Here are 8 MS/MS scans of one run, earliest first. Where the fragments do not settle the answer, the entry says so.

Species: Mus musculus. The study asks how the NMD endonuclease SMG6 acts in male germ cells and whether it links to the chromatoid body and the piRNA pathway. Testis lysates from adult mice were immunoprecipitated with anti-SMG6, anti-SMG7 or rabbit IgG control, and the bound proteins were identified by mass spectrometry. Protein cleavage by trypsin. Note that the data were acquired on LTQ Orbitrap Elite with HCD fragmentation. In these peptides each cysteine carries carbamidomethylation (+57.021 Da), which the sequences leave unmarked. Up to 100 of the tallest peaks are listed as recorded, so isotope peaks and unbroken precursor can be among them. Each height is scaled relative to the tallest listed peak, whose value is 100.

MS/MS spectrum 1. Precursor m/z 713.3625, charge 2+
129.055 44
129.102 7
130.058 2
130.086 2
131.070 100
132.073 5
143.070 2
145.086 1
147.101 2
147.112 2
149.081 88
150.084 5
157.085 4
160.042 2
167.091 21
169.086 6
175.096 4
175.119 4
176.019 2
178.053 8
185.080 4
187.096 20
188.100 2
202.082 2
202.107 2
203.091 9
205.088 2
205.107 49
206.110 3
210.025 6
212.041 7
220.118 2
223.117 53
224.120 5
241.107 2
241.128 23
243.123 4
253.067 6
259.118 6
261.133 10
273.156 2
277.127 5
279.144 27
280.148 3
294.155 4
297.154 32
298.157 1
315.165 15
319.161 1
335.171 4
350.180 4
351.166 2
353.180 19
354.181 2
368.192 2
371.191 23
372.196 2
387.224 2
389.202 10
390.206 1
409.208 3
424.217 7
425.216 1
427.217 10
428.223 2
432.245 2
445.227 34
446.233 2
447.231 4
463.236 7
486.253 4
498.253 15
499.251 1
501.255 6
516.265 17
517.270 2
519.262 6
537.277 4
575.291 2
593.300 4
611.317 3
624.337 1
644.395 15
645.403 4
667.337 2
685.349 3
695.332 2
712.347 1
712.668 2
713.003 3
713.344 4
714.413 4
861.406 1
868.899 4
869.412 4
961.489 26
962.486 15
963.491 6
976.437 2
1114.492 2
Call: no confident match

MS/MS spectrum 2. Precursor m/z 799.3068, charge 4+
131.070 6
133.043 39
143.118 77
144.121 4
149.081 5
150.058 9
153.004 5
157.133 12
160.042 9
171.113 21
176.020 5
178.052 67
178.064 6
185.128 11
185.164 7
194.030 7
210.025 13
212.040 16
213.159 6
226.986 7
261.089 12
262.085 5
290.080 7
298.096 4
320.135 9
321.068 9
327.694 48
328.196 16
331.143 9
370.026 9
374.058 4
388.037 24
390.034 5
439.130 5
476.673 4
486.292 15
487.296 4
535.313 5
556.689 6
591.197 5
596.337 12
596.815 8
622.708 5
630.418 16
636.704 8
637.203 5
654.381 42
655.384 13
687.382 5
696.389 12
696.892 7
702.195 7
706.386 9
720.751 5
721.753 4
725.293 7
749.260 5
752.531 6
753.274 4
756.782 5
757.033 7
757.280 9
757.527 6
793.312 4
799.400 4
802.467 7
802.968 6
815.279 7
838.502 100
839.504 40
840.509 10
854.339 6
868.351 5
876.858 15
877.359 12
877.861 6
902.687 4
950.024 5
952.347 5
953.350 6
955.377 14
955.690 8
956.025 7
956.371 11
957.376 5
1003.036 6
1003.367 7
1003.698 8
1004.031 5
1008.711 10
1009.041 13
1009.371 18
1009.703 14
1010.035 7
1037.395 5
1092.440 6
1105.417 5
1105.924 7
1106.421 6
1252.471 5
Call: not identified

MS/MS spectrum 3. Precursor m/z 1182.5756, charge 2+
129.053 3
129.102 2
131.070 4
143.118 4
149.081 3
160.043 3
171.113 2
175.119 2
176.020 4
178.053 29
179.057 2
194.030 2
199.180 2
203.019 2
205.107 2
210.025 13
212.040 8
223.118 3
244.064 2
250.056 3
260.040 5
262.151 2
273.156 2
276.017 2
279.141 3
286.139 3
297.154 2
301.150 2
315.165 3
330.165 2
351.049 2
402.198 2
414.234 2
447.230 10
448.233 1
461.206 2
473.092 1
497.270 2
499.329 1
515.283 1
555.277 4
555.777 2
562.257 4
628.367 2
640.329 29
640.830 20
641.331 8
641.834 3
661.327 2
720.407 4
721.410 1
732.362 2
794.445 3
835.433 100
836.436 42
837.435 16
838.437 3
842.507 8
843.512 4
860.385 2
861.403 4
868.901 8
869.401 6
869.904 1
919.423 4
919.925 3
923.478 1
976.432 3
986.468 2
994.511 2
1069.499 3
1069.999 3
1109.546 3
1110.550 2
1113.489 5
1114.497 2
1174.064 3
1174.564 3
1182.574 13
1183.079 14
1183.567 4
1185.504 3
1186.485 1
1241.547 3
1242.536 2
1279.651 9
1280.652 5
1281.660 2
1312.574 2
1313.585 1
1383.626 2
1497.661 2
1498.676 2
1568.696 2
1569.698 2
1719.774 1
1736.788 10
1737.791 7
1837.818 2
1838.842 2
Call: no reliable match

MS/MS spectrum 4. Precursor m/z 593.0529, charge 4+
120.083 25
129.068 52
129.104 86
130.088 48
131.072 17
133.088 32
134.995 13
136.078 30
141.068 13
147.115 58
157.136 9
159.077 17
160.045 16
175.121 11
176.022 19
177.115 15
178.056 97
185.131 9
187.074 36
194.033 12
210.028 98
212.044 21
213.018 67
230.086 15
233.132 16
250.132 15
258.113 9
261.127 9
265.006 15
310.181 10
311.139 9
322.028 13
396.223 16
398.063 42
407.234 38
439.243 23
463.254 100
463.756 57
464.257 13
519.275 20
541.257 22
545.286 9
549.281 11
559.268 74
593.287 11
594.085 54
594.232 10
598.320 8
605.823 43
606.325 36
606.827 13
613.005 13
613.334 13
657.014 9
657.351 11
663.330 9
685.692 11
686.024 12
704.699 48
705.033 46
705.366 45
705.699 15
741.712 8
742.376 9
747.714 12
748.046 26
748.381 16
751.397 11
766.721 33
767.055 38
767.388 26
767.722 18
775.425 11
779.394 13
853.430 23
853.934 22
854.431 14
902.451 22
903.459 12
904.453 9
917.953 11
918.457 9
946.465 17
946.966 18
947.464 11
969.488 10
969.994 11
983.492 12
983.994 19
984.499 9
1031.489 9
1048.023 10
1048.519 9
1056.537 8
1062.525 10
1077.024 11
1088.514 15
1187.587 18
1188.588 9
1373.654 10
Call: AGEGSMLRLEDLGDQRYAPYK 90%
Protein: Inositol 1,4,5-trisphosphate-gated calcium channel ITPR2 (Itpr2, Q9Z329)
Annotation: [(129.068, "b2"), (129.104, "y1-H2O"), (130.088, "y1-NH3"), (136.078, "imm(Y)"), (147.115, "y1"), (258.113, "b3"), (310.181, "y2"), (407.234, "y3"), (463.254, "y7²⁺"), (463.756, "y7²⁺ 13C"), (464.257, "y7²⁺ 13C2"), (519.275, "internal QRYA"), (549.281, "y9²⁺"), (605.823, "y10²⁺"), (606.325, "y10²⁺ 13C"), (606.827, "y10²⁺ 13C2"), (613.005, "y15³⁺"), (613.334, "y15³⁺ 13C"), (663.330, "y11²⁺"), (685.692, "y17³⁺"), (686.024, "y17³⁺ 13C"), (704.699, "y18³⁺"), (705.033, "y18³⁺ 13C"), (705.366, "y18³⁺ 13C2"), (705.699, "y18³⁺ 13C3"), (747.714, "y19³⁺"), (748.046, "y19³⁺ 13C"), (748.381, "y19³⁺ 13C2"), (766.721, "y20³⁺"), (767.055, "y20³⁺ 13C"), (767.388, "y20³⁺ 13C2"), (767.722, "y20³⁺ 13C3"), (946.465, "b17²⁺"), (946.966, "b17²⁺ 13C"), (947.464, "b17²⁺ 13C2"), (1048.023, "y18-NH3²⁺"), (1048.519, "y18-NH3²⁺ 13C"), (1056.537, "y18²⁺")]

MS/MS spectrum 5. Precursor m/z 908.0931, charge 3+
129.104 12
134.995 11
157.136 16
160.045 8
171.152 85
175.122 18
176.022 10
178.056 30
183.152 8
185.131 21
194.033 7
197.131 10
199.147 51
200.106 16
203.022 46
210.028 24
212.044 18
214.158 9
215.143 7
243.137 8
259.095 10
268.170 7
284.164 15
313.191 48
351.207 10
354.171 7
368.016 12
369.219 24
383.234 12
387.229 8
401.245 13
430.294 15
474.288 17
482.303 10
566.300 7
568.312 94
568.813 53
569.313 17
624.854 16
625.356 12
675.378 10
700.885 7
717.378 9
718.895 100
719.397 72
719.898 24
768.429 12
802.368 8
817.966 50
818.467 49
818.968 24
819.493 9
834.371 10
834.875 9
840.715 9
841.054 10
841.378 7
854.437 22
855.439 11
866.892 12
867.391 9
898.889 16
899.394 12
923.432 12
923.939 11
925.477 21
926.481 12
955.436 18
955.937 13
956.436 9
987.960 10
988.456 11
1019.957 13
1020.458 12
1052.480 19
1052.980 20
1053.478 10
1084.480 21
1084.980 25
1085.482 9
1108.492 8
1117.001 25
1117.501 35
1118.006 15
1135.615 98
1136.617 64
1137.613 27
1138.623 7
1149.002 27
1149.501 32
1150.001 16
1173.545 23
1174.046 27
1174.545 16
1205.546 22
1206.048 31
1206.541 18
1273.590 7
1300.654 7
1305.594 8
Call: IAQLEEELEEEQGNMEAM(ox)SDRVR 45%; or IAQLEEELEEEQGNM(ox)EAMSDRVR 45%
Protein: Myosin-11 (Myh11, O08638)
Annotation under the best match: [(157.136, "a2"), (175.122, "y1"), (185.131, "b2"), (313.191, "b3"), (430.294, "y3"), (802.368, "y14-CH4SO²⁺"), (834.371, "y14²⁺"), (834.875, "y14²⁺ 13C"), (866.892, "y15-CH4SO²⁺"), (867.391, "y15-CH4SO²⁺ 13C"), (898.889, "y15²⁺"), (899.394, "y15²⁺ 13C"), (923.432, "y16-CH4SO²⁺"), (923.939, "y16-CH4SO²⁺ 13C"), (955.436, "y16²⁺"), (955.937, "y16²⁺ 13C"), (956.436, "y16²⁺ 13C2"), (987.960, "y17-CH4SO²⁺"), (988.456, "y17-CH4SO²⁺ 13C"), (1019.957, "y17²⁺"), (1020.458, "y17²⁺ 13C"), (1052.480, "y18-CH4SO²⁺"), (1052.980, "y18-CH4SO²⁺ 13C"), (1053.478, "y18-CH4SO²⁺ 13C2"), (1084.480, "y18²⁺"), (1084.980, "y18²⁺ 13C"), (1085.482, "y18²⁺ 13C2"), (1117.001, "y19-CH4SO²⁺"), (1117.501, "y19-CH4SO²⁺ 13C"), (1118.006, "y19-CH4SO²⁺ 13C2"), (1149.002, "y19²⁺"), (1149.501, "y19²⁺ 13C"), (1150.001, "y19²⁺ 13C2"), (1173.545, "y20-CH4SO²⁺"), (1174.046, "y20-CH4SO²⁺ 13C"), (1174.545, "y20-CH4SO²⁺ 13C2"), (1205.546, "y20²⁺"), (1206.048, "y20²⁺ 13C"), (1206.541, "y20²⁺ 13C2")]

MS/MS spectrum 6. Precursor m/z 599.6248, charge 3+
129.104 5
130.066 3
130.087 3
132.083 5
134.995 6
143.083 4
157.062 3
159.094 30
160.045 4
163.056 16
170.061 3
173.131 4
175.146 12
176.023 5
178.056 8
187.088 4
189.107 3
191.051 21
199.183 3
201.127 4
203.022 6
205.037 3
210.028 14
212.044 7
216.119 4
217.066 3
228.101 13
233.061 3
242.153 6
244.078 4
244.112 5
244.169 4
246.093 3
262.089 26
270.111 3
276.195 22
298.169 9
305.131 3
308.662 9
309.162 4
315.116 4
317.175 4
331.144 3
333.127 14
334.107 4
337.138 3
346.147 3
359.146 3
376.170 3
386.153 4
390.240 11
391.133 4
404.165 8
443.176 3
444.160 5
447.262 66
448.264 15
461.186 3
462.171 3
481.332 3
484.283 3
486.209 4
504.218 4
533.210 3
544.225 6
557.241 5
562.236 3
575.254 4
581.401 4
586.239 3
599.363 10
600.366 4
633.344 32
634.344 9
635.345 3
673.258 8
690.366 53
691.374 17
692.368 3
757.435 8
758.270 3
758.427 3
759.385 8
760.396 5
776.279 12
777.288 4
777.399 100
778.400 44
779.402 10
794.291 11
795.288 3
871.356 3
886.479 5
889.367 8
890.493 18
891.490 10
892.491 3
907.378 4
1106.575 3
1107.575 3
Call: no peptide assigned

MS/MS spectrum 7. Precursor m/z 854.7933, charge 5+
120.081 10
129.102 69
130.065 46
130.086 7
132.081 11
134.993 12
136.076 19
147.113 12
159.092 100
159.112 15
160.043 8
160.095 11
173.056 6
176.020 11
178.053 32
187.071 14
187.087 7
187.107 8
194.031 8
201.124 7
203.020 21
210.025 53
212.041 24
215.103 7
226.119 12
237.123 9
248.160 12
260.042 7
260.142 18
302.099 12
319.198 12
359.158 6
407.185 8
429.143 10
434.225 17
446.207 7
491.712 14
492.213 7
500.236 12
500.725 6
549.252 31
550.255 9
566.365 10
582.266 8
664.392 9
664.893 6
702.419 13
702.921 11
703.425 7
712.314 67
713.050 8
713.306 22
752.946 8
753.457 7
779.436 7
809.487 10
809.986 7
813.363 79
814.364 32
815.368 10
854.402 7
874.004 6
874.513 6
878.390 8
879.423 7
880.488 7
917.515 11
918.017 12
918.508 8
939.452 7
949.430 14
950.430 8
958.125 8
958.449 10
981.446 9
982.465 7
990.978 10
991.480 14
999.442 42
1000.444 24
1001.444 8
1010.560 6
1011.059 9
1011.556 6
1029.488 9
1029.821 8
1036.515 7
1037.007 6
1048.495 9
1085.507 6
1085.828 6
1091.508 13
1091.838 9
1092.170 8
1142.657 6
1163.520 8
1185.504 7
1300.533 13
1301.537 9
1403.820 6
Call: unidentified

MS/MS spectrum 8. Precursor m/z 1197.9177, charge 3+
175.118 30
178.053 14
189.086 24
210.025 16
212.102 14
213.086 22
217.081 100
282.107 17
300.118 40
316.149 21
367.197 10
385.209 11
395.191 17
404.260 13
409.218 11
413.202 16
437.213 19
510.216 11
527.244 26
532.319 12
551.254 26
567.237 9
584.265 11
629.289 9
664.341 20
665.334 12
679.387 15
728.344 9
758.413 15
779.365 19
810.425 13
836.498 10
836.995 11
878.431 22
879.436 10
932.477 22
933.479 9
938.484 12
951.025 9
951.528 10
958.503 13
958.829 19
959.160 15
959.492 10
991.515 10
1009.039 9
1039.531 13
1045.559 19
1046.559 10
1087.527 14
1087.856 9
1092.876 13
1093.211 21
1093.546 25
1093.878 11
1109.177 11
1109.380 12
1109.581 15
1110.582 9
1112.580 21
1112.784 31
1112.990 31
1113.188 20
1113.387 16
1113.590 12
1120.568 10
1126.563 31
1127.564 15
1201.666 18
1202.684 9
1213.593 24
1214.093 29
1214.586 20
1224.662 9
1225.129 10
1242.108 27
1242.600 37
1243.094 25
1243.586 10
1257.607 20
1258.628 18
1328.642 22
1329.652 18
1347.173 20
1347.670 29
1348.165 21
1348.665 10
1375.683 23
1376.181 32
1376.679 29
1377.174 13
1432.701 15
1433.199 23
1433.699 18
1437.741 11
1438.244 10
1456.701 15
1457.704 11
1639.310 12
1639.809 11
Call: SEVPDSLNGPLGPSEASIASNLQAMSTQMFQTKR 99%
Protein: Nonsense-mediated mRNA decay factor SMG5 (Smg5, Q6ZPY2)
Annotation: [(175.118, "y1"), (189.086, "a2"), (217.081, "b2"), (282.107, "internal PDS-H2O"), (300.118, "internal PDS"), (316.149, "b3"), (385.209, "a4"), (395.191, "b4-H2O"), (404.260, "y3"), (413.202, "b4"), (510.216, "b5-H2O"), (527.244, "internal PDSLN"), (532.319, "y4"), (584.265, "internal PDSLNG"), (679.387, "y5"), (728.344, "b7"), (810.425, "y6"), (938.484, "y7"), (1039.531, "y8"), (1092.876, "y31³⁺"), (1093.211, "y31³⁺ 13C"), (1093.546, "y31³⁺ 13C2"), (1093.878, "y31³⁺ 13C3"), (1126.563, "y9"), (1127.564, "y9 13C"), (1213.593, "y22²⁺"), (1214.093, "y22²⁺ 13C"), (1214.586, "y22²⁺ 13C2"), (1242.108, "y23²⁺"), (1242.600, "y23²⁺ 13C"), (1243.094, "y23²⁺ 13C2"), (1243.586, "y23²⁺ 13C3"), (1257.607, "y10"), (1328.642, "y11"), (1329.652, "y11 13C"), (1347.173, "y25²⁺"), (1347.670, "y25²⁺ 13C"), (1348.165, "y25²⁺ 13C2"), (1348.665, "y25²⁺ 13C3"), (1375.683, "y26²⁺"), (1376.181, "y26²⁺ 13C"), (1376.679, "y26²⁺ 13C2"), (1377.174, "y26²⁺ 13C3"), (1432.701, "y27²⁺"), (1433.199, "y27²⁺ 13C"), (1433.699, "y27²⁺ 13C2"), (1456.701, "y12"), (1457.704, "y12 13C")]